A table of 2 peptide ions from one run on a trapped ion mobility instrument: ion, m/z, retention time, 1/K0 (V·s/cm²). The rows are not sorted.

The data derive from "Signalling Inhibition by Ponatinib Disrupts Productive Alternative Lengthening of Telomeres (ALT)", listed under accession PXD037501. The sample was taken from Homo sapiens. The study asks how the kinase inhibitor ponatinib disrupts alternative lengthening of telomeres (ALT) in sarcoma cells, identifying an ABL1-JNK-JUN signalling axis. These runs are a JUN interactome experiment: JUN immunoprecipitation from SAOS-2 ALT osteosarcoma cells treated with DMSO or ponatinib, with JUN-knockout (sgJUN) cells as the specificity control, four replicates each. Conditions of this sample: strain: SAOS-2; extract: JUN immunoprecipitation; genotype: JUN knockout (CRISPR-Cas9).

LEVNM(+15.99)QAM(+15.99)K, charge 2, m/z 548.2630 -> 1/K0 0.817, RT 12.8 min
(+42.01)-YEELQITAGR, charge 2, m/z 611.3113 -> 1/K0 0.863, RT 54.7 min